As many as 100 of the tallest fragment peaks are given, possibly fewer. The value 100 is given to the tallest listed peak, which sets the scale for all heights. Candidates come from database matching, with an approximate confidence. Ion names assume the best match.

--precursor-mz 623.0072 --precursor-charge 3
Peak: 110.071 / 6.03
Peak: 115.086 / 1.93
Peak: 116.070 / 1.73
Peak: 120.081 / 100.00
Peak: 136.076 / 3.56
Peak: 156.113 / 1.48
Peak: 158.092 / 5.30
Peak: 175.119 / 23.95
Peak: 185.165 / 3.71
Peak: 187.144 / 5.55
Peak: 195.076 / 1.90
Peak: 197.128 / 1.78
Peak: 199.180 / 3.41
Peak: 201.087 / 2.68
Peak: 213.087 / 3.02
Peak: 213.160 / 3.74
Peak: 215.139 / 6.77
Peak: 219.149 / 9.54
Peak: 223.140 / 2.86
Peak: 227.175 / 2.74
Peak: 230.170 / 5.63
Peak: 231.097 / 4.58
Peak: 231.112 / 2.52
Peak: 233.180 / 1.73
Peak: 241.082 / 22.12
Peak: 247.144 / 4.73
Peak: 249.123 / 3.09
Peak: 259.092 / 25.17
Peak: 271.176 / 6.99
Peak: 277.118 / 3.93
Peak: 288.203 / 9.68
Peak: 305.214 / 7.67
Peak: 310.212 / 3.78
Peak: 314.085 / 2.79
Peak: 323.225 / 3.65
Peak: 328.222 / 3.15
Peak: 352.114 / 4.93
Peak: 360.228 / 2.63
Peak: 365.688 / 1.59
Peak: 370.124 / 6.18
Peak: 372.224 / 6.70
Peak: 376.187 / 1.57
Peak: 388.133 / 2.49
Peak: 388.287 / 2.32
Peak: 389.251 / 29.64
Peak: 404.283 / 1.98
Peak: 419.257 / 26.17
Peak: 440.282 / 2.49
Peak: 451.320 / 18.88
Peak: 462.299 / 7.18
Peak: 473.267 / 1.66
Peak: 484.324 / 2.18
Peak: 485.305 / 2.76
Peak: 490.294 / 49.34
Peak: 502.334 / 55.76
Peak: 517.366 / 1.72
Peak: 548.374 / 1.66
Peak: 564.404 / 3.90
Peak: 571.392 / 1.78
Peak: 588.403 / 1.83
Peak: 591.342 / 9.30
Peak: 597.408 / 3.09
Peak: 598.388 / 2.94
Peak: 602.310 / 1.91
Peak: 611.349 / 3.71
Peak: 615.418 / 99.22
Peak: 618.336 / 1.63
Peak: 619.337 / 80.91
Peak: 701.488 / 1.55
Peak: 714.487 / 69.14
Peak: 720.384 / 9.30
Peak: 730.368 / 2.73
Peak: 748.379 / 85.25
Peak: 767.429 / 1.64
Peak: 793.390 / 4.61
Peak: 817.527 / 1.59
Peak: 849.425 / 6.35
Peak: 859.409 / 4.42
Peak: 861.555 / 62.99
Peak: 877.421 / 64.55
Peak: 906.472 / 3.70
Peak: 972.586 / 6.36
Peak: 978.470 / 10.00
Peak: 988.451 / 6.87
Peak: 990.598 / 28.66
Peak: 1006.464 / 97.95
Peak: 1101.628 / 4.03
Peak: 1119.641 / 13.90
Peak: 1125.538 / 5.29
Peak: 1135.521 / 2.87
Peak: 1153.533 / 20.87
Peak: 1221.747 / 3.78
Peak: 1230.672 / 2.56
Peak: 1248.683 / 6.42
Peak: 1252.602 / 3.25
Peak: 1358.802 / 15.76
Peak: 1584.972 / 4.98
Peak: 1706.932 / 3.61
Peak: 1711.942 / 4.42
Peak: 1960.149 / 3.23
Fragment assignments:
175.119: y1+ +R
288.203: y2+ +L
389.251: y3+ +T
502.334: y4+ +L
615.418: y5+ +L
714.487: y6+ +V
861.555: y7+ +F
990.598: y8+ +E
1119.641: y9+ +E
1248.683: y10+ +E
419.257: b1+ +[+304.2071]-N
490.294: b2+ +A
619.337: b3+ +E
748.379: b4+ +E
877.421: b5+ +E
1006.464: b6+ +E
1153.533: b7+ +F
1252.602: b8+ +V
158.092: y1-NH3+
271.176: y2-NH3+
372.224: y3-NH3+
484.324: y4-H2O+
485.305: y4-NH3+
597.408: y5-H2O+
598.388: y5-NH3+
972.586: y8-H2O+
1101.628: y9-H2O+
1230.672: y10-H2O+
473.267: b2-NH3+
602.310: b3-NH3+
730.368: b4-H2O+
859.409: b5-H2O+
988.451: b6-H2O+
1135.521: b7-H2O+
462.299: a2+
591.342: a3+
720.384: a4+
849.425: a5+
978.470: a6+
1125.538: a7+
185.165: int VL-CO
187.144: int LT-CO
197.128: int LT-H2O
199.180: int LL-CO
201.087: int AE
213.160: int VL
215.139: int LT
219.149: int FV-CO
227.175: int LL
231.097: int EE-CO
241.082: int EE-H2O
247.144: int FV
249.123: int EF-CO
259.092: int EE
277.118: int EF
310.212: int LLT-H2O
328.222: int LLT
360.228: int FVL
370.124: int EEE-H2O
376.187: int EFV
388.133: int EEE
120.081: immonium F
305.214: whole tag
Peptide: [+304.2071]-NAEEEEFVLLTLR [99%]
Modified residues: a TMTpro tag on the N-terminus | Molecular formula: C77[13C]7H136N18[15N]2O27 | Theoretical neutral mass: 1866.0059 Da | Intensity explained: 90% | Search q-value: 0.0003 | Source protein: Interleukin-1 receptor accessory protein (Il1rap, Q63621) | Position in protein: 414-426 | Protein's organism: Rattus norvegicus | Order not shown by the fragments: none

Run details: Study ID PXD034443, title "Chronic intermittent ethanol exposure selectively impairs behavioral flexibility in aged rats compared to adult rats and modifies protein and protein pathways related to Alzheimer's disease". Sampled organism(s): Rattus norvegicus. The digest was prepared with trypsin. Spectrometer: Q Exactive HF.